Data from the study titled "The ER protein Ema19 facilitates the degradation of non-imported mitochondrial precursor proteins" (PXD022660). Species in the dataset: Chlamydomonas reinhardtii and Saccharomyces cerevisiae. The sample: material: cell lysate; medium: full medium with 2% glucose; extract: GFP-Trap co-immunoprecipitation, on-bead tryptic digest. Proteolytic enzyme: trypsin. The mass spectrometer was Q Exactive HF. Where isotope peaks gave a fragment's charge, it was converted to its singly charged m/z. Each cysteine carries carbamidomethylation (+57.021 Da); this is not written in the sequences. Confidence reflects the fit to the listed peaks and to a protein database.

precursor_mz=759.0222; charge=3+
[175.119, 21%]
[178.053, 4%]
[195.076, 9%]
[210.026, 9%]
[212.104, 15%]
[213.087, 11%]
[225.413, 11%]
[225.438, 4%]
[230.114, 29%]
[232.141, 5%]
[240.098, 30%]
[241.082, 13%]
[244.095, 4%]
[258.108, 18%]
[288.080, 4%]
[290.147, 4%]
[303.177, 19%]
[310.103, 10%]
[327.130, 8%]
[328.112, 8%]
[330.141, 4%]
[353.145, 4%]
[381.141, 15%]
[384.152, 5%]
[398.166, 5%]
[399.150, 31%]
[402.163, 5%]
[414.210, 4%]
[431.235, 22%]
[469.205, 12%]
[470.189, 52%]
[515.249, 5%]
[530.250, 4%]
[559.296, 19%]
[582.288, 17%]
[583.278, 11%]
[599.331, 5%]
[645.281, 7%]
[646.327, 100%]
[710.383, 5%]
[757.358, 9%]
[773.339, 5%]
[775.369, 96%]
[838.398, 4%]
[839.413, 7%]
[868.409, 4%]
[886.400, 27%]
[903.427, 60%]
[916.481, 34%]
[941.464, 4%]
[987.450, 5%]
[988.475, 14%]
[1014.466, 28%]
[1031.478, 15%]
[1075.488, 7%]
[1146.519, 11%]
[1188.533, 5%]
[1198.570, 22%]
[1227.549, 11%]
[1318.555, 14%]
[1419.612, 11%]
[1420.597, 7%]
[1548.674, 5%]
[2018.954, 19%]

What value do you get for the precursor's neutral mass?
Result 2274.045 Da; calc: (m/z − 1.00728) × 3.

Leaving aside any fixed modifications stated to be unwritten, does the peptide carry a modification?
No modification to report.

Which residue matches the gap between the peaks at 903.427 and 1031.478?
Observed 128.051, residue mass 128.059, matched to glutamine (Q).

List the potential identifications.
* QESAALKQTGDDQQESQQQR (99%)

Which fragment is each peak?
* 646.327 = y5+
* 775.369 = y6+
* 903.427 = y7+
* 470.189 = b5-NH3+
* 399.150 = b4-NH3+
* 240.098 = b2-H2O+
* 230.114 = a2+
* 1014.466 = y8-NH3+
* 886.400 = y7-NH3+
* 431.235 = y3+
* 175.119 = y1+
* 559.296 = y4+
* 303.177 = y2+
* 258.108 = b2+
* 582.288 = b6-H2O+
* 1031.478 = y8+
* 1318.555 = y11+
* 241.082 = b2-NH3+
* 469.205 = b5-H2O+
* 583.278 = b6-NH3+
* 1146.519 = y9+
* 1227.549 = b12-NH3+
* 1419.612 = y12+
* 757.358 = y6-H2O+
* 327.130 = b3-H2O+
* 328.112 = b3-NH3+
* 710.383 = b7-H2O+
* 398.166 = b4-H2O+
* 402.163 = int. QTGD
* 244.095 = int. DQ
* 414.210 = y3-NH3+
* 288.080 = int. GDD

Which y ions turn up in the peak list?
y1, y2, y3, y4, y5, y6, y7, y8, y9, y11 and y12.

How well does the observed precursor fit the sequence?
Error -1.1 ppm vs. calculated m/z 759.0230.

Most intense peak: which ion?
The ion y5+ gives the peak at m/z 646.327; it corresponds to the last 5 residues (SQQQR), charge 1+.

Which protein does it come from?
Eukaryotic initiation factor 4F subunit p150 (TIF4631, P39935, Saccharomyces cerevisiae), residues 15 to 34.